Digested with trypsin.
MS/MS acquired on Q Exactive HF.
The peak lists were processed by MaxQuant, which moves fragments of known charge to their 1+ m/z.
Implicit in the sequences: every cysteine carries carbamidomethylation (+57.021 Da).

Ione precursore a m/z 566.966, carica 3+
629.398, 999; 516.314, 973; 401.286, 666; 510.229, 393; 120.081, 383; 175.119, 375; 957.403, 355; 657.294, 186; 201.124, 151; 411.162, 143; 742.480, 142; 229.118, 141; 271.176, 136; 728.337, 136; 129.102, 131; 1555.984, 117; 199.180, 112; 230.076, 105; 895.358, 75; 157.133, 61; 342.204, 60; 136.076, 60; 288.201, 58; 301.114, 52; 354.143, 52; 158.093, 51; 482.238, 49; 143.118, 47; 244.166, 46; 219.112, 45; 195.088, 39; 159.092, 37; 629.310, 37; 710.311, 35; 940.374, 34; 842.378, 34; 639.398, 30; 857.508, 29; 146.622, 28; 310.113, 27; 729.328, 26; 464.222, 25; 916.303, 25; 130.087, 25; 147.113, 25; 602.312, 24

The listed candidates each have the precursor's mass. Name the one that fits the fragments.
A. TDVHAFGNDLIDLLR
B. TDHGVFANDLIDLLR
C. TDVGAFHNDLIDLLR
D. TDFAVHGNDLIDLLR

Answer: B

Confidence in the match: 99%
Fragment matches: imm(F) = 120.08, y1-NH3 = 158.09, y1 = 175.12, int HG = 195.09, int DL-CO = 201.12, int FA = 219.11, int DL = 229.12, int ND = 230.08, y2-NH3 = 271.18, y2 = 288.20, int AND = 301.11, int DHG = 310.11, int DLI = 342.20, b3 = 354.14, y3 = 401.29, b4 = 411.16, a5 = 482.24, b5 = 510.23, y4 = 516.31, y5 = 629.40, b6 = 657.29, b7 = 728.34, y6 = 742.48, b8 = 842.38, y7 = 857.51, b9-NH3 = 940.37, b9 = 957.40